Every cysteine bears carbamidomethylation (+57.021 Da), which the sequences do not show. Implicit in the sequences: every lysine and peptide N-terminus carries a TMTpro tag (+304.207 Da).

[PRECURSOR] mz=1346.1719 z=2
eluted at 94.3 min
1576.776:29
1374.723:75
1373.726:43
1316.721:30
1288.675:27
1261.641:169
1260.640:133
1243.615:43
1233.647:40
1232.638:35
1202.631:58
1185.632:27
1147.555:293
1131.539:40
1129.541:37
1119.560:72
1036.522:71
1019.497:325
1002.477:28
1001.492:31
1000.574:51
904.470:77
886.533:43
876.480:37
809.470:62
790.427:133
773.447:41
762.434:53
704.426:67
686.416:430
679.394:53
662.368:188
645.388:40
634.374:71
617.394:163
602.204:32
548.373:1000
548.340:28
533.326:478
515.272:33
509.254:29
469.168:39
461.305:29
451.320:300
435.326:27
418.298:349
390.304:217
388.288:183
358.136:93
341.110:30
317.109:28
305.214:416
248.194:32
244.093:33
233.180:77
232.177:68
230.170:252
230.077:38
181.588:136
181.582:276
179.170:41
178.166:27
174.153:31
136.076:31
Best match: IDEQNDQIISDNLSSS[+79.9663]PK [0.85] or IDEQNDQIIS[+79.9663]DNLSSSPK [0.10]
The site of the modification is ambiguous.
PTMs: phosphorylation on S16
Chemical formula: C98[13C]14H186N25[15N]4O44P
Calculated mass: 2690.3297 Da
Backbone bonds with an ion: 11 of 17
Protein: Regulator of chromosome condensation-PP1-interacting protein (PF3D7_0919900, Q8I2V4)
Species: Plasmodium falciparum
Precursor neutral mass: 2690.329 Da
Annotated peaks for the first candidate: 230.077 internal-ND, 244.093 internal-DQ, 305.214 whole tag, 317.109 internal-SDN, 358.136 internal-QND, 390.304 a1, 418.298 b1, 451.320 y1, 533.326 b2, 548.373 y2, 617.394 y3-H3PO4, 634.374 a3, 662.368 b3, 704.426 y4-H3PO4, 762.434 a4, 790.427 b4, 876.480 a5, 904.470 b5, 1001.492 b6-H2O, 1002.477 b6-NH3, 1019.497 b6, 1119.560 a7, 1129.541 b7-H2O, 1147.555 b7, 1232.638 a8, 1233.647 a8 isotope, 1243.615 b8-NH3, 1260.640 b8, 1261.641 b8 isotope, 1373.726 b9

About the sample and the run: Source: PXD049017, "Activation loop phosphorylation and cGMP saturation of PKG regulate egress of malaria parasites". Species: Plasmodium falciparum 3D7. Sample details: strain: 3D7; material: schizonts; treatment: compound 2 for 2 h then washout for 15 min; extract: phosphopeptides (SMOAC TiO2 and Fe-NTA), high pH reversed-phase fraction; tmt mix: PKG-GFP control, pkg T695A and pkg T695E lines (rapamycin treated), 3 biological x 2 technical replicates; fraction: 4. The protease here was trypsin. Instrument = Orbitrap Eclipse; fragmentation = HCD.